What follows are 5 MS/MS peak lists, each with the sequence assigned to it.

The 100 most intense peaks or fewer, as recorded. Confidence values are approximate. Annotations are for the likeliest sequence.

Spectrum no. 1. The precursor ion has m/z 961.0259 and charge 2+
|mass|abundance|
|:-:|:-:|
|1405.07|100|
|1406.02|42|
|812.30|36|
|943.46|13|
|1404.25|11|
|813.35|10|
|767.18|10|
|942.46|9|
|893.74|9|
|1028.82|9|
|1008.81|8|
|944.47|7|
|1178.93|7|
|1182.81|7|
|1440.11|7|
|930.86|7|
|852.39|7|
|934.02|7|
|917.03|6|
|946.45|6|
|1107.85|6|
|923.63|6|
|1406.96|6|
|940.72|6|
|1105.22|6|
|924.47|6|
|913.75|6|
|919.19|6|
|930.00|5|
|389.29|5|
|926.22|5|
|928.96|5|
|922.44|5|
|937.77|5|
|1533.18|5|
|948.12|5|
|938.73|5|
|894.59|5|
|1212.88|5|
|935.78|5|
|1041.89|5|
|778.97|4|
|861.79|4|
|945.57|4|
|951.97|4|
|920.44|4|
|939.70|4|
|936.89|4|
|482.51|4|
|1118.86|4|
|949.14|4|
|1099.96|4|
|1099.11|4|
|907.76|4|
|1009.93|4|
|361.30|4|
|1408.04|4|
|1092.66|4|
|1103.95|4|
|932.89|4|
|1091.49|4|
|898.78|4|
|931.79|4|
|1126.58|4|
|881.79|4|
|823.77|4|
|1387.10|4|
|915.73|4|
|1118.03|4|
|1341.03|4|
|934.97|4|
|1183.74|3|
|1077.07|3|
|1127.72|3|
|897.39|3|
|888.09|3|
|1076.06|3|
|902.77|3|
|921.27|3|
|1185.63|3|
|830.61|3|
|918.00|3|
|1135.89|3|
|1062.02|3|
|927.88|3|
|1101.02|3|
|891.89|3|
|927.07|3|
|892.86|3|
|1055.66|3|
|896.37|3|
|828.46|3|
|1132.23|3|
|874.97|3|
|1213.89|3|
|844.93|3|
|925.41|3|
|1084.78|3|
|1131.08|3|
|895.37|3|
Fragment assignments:
y13+: 1405.07
y13+ 13C: 1406.02
y14++: 767.18
y8+: 893.74
b10+: 1028.82
y9+: 1008.81
y11+: 1178.93
b14+: 1440.11
y10+: 1107.85
b9+: 913.75
y8+ 13C: 894.59
b12+: 1212.88
y4+: 482.51
b11+: 1099.96
y9+ 13C: 1009.93
b13+: 1341.03
b11+ 13C: 1101.02
b12+ 13C: 1213.89
Suggested sequence: AFGLKPEAVDALQVTFSK
Confidence in the match: almost certain

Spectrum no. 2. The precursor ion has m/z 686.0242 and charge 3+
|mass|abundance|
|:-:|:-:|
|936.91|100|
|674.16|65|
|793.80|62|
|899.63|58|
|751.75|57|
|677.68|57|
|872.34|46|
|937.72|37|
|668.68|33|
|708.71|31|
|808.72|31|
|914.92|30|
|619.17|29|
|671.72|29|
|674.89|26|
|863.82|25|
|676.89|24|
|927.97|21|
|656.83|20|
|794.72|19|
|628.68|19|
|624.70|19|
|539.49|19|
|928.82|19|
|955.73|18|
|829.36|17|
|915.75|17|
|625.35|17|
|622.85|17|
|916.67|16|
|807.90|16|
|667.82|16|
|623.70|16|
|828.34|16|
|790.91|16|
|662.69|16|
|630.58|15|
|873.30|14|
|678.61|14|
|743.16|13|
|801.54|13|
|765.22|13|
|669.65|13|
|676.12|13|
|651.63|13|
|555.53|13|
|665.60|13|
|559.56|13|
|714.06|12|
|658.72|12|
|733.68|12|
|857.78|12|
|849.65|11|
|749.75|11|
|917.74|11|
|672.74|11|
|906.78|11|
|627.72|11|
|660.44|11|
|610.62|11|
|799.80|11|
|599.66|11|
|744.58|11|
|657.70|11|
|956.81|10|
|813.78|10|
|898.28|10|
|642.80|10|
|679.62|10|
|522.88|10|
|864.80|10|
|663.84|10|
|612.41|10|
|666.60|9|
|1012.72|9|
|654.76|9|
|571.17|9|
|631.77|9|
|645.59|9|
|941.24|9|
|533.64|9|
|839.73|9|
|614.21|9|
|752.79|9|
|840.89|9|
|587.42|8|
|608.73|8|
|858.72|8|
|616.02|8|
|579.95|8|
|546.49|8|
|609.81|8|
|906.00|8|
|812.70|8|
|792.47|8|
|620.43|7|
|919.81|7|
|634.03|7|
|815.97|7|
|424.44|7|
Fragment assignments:
y17++: 936.91
y14++: 751.75
y16++: 872.34
b18++: 955.73
y12++: 622.85
y15++: 807.90
y8+: 801.54
b13++: 714.06
b16++: 849.65
y10++: 522.88
y11++: 587.42
b17++: 906.00
Suggested sequence: ALEQLEQAEKDGNAEAIVK
Confidence in the match: almost certain

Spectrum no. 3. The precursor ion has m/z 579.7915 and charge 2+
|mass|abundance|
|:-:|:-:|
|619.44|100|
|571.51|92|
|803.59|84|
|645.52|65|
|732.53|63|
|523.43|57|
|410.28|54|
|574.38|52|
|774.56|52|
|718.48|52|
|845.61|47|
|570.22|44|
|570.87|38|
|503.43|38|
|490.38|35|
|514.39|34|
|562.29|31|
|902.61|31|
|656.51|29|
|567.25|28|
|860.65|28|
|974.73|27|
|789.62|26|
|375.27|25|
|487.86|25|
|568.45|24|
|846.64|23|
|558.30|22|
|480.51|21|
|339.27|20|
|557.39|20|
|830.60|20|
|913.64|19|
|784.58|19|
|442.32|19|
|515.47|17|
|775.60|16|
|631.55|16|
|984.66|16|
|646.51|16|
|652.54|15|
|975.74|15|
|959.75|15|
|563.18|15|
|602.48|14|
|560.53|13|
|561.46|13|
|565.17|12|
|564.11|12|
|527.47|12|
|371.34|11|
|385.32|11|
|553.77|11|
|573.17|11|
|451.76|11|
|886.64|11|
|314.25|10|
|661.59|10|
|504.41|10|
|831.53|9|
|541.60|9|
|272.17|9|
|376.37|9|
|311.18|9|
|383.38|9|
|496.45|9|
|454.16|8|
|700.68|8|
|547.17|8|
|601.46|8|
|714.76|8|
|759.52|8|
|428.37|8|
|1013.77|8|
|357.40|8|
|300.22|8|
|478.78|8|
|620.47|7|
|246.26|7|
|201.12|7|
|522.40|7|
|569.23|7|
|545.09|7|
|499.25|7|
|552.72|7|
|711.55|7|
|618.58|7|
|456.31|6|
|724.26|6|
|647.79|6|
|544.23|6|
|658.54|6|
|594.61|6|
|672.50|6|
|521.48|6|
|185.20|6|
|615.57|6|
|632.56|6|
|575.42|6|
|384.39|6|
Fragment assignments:
y6+: 645.52
y10++: 523.43
y5+: 574.38
y7+: 774.56
y8+: 845.61
p-H2O++: 570.87
y4+: 503.43
b5+: 514.39
b7+: 656.51
y9+: 974.73
y3+: 375.27
y9++: 487.86
y8+ 13C: 846.64
b9+: 913.64
b8+: 784.58
y7+ 13C: 775.60
b10+: 984.66
y6+ 13C: 646.51
y9+ 13C: 975.74
b4+: 385.32
b3+: 314.25
y4+ 13C: 504.41
y3+ 13C: 376.37
b5-H2O+: 496.45
y2+: 246.26
b2+: 185.20
y5+ 13C: 575.42
Suggested sequence: LAEAEAAQEAR
Confidence in the match: almost certain

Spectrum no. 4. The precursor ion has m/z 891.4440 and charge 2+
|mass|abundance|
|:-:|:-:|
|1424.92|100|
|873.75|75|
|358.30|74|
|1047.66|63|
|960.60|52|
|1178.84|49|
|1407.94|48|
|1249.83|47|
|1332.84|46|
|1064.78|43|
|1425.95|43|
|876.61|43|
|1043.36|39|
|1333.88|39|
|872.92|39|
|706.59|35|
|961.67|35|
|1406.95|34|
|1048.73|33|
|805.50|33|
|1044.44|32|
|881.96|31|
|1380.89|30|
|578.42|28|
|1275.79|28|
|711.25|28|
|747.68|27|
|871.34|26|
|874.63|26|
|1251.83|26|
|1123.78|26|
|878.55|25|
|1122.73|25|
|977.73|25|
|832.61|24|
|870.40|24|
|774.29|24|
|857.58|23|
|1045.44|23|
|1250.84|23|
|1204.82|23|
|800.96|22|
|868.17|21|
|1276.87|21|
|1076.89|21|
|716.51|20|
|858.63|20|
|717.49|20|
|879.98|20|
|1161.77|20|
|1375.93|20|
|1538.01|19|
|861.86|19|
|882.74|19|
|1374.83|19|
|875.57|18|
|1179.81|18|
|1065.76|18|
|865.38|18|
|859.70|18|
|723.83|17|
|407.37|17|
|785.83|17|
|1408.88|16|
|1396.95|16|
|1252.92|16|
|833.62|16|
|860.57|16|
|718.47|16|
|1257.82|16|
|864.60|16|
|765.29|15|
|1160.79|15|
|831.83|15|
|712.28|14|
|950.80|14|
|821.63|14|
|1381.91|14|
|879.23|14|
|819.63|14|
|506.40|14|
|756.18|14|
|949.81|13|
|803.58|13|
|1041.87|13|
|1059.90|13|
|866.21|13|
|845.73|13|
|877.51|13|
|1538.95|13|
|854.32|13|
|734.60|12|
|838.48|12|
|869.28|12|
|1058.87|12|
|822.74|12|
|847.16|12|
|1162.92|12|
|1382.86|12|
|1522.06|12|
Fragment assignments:
b14+: 1424.92
y4+: 358.30
y12+: 1178.84
y13+: 1249.83
y11+: 1064.78
b14+ 13C: 1425.95
y9+: 876.61
y7+: 706.59
b8+: 805.50
p-H2O++: 881.96
y6+: 578.42
y10+: 977.73
y13+ 13C: 1250.84
b12+: 1204.82
y12-NH3+: 1161.77
y12+ 13C: 1179.81
y11+ 13C: 1065.76
y14+: 1396.95
y12-H2O+: 1160.79
y8+: 819.63
y15++: 756.18
y9+ 13C: 877.51
y12-NH3+ 13C: 1162.92
b15+: 1522.06
Suggested sequence: TAVNFANSTGLQGYPGGK
Confidence in the match: almost certain

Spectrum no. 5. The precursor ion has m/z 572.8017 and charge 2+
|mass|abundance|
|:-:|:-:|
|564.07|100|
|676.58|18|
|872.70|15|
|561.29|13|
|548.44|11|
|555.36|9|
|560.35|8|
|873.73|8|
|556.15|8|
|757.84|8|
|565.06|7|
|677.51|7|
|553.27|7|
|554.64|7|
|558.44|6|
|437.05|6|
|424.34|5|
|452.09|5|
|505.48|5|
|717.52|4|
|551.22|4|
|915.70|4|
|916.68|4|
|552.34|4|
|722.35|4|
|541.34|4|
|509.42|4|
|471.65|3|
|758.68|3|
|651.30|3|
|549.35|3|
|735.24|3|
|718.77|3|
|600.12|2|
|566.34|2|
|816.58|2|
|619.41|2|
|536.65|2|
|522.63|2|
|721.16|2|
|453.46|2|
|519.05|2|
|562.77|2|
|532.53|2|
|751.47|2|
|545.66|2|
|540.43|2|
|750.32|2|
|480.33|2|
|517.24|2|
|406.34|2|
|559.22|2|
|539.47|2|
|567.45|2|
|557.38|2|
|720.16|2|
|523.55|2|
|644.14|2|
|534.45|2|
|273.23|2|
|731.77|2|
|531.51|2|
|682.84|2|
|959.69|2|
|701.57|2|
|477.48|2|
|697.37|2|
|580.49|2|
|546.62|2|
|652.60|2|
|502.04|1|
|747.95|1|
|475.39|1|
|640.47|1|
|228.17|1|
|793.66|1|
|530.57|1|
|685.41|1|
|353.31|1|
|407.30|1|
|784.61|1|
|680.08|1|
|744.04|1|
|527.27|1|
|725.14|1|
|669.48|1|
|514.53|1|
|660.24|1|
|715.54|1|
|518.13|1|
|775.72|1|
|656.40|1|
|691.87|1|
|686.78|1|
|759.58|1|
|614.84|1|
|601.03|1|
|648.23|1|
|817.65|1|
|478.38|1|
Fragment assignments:
p-H2O++: 564.07
y8+: 676.58
y10+: 872.70
y6+: 548.44
y10+ 13C: 873.73
y8+ 13C: 677.51
b6-NH3+: 509.42
y6+ 13C: 549.35
y7+: 619.41
Suggested sequence: QGSPVGAAAATSK
Confidence in the match: almost certain

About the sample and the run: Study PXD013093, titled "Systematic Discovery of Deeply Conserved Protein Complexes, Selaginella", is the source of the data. This one is from Selaginella moellendorffii. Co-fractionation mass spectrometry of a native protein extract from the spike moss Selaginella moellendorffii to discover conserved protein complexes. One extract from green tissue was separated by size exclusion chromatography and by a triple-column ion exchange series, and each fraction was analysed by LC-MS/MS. Native extract in Tris/NaCl/NP40 buffer; SEC or triple-column ion exchange (PolyWax, PolyWax, PolyCAT) HPLC fractionation; SP3 or ultrafiltration buffer exchange, reduction/alkylation, trypsin digest, C18 desalting; 75 min data-dependent LC-MS/MS on Orbitrap Fusion/Lumos. The protein sample was treated with trypsin for digestion. MS used: Orbitrap Fusion Lumos. Fragment tolerance: 0.5 m/z.